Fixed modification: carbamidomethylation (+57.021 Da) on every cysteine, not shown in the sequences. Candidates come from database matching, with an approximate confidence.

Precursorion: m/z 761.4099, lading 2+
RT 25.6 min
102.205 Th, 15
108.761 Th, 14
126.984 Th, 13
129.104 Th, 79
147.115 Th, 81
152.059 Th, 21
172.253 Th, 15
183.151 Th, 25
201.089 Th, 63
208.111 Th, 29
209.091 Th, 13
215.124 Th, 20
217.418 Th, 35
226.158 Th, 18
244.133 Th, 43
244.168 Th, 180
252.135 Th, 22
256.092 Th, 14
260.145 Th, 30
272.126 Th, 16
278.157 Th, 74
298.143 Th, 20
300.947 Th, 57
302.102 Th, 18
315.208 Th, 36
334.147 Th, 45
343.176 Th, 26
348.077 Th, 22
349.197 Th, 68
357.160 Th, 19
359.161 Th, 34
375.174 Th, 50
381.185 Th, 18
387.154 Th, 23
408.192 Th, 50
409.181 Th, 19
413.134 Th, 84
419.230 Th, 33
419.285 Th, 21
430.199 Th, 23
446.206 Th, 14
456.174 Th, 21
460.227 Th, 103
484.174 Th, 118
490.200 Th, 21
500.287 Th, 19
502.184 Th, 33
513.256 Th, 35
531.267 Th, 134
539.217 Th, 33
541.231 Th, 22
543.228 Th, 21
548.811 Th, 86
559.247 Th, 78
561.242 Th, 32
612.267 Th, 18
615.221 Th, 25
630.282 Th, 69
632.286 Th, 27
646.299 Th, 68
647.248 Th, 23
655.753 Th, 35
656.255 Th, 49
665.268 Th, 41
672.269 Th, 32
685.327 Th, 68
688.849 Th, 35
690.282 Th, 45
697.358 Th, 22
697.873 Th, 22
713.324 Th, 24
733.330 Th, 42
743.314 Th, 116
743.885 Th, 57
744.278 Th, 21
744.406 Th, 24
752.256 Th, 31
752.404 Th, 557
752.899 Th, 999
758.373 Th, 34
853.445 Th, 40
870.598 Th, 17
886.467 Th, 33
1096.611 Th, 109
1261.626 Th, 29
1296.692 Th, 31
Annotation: 147.115 y1, 244.168 y2, 500.287 y4, 758.373 y6, 886.467 y7, 1096.611 y9, 548.811 y9(2+), 1296.692 y11, 129.104 y1-H2O, 226.158 y2-H2O, 688.849 y12-NH3(2+), 208.111 b2-H2O, 209.091 b2-NH3, 408.192 b4-H2O, 409.181 b4-NH3, 1261.626 b11-NH3, 752.404 parent-H2O(2+), 752.899 parent-NH3(2+), 201.089 int. AE, 298.143 int. PAE, 387.154 int. EEQ
Peptide matches:
* QPAEPIKEEQQPK | 99%
PTMs: none | Molecular formula: C66H108N18O23 | Calculated mass: 1520.7835 Da | Share of listed intensity explained: 50% | Cleavages seen: 7 of 12 | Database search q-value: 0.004 | Residues the ladder does not order: Q1-P2, A3-E4, P5-I6

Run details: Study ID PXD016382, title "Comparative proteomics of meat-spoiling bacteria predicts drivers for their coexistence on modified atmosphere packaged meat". The sample: material: bacterial cells; medium: meat simulation medium; time: exponential growth phase. The digestion used trypsin. The instrument in this experiment was Q Exactive HF-X; ions were fragmented by HCD.